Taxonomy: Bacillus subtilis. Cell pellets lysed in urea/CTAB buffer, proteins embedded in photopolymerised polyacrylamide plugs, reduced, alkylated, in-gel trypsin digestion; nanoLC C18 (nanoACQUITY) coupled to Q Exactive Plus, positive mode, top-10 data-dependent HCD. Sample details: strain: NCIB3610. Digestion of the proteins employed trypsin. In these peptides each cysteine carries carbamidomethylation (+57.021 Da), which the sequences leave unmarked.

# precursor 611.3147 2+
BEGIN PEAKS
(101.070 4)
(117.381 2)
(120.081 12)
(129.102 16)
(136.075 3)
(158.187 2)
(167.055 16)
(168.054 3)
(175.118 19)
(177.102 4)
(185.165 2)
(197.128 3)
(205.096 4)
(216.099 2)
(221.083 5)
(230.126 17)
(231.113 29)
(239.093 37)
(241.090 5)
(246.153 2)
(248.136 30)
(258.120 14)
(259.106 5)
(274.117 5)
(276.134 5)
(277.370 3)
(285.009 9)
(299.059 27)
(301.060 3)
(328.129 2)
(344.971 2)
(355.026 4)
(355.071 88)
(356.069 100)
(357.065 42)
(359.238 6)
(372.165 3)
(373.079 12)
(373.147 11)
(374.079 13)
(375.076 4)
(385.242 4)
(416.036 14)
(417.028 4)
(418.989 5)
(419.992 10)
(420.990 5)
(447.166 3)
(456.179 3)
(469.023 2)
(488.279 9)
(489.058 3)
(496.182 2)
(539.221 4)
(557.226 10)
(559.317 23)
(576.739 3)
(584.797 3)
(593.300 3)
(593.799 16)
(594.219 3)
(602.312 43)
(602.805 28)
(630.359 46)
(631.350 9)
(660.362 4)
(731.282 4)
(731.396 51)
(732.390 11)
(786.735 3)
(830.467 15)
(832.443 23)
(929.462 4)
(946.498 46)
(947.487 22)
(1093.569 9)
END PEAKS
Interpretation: QFNTTAAELAR, 99%
Molecular formula: C52H84N16O18 | Theoretical neutral mass: 1220.6149 Da | Bonds covered: 10 of 10 | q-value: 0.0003
Labelled peaks: 175.118 y1, 246.153 y2, 359.238 y3, 488.279 y4, 559.317 y5, 630.359 y6, 731.396 y7, 832.443 y8, 946.498 y9, 1093.569 y10, 276.134 b2, 929.462 y9-NH3, 258.120 b2-H2O, 259.106 b2-NH3, 372.165 b3-H2O, 373.147 b3-NH3, 101.070 a1, 248.136 a2, 602.312 prec-H2O++, 602.805 prec-NH3++, 120.081 immonium F